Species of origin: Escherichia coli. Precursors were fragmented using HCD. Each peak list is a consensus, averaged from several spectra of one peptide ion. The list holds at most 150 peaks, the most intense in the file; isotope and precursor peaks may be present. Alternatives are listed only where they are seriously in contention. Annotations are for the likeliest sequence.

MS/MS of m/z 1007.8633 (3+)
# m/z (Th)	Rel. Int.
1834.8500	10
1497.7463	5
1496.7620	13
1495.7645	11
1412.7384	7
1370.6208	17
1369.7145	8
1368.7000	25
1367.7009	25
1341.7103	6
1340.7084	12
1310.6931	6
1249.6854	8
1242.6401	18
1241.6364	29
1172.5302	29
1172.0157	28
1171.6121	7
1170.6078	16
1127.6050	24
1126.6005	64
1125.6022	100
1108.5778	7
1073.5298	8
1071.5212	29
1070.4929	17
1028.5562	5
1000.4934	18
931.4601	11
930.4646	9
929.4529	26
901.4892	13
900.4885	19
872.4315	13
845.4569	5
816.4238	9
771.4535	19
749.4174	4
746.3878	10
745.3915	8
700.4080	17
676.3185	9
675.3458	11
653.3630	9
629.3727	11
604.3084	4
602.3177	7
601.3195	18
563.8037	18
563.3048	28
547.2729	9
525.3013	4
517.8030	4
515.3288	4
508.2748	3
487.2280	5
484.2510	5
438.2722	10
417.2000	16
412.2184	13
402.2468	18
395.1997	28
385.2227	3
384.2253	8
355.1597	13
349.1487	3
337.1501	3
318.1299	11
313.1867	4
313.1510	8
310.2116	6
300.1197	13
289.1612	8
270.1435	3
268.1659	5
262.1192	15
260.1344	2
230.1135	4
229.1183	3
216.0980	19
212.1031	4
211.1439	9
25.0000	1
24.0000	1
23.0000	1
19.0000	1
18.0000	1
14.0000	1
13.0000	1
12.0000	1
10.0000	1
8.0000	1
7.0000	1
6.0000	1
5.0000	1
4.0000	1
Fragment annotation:
212.1031 → internal-NP
216.0980 → b2+
289.1612 → y2+
310.2116 → internal-PVL
313.1510 → b3+
337.1501 → internal-PQE-H2O
355.1597 → internal-PQE
384.2253 → a4+
385.2227 → y3-NH3+
402.2468 → y3+
412.2184 → b4+
438.2722 → internal-PVLQ
508.2748 → b5-NH3+
515.3288 → y4+
525.3013 → b5+
563.3048 → y10++
563.8037 → y10++ iso1
629.3727 → y5+
653.3630 → b6+
675.3458 → y13-H2O++
700.4080 → y6+
749.4174 → b7-NH3+
771.4535 → y7+
900.4885 → y8+
901.4892 → y8+ iso1
1028.5562 → y9+
1108.5778 → y10-NH3+
1125.6022 → y10+
1126.6005 → y10+ iso1
1127.6050 → y10+ iso2
1310.6931 → y12+
1367.7009 → y13+
1368.7000 → y13+ iso1
1369.7145 → y13+ iso2
1495.7645 → y14+
1496.7620 → y14+ iso1
1497.7463 → y14+ iso2
ID: TNPVLQLNLAN[Deamidated]AYLQGGQPQEAANILNR (55%); TNPVLQLN[Deamidated]LANAYLQGGQPQEAANILNR (35%); TNPVLQLNLANAYLQ[Deamidated]GGQPQEAANILNR (5%)
The fragments leave the site open.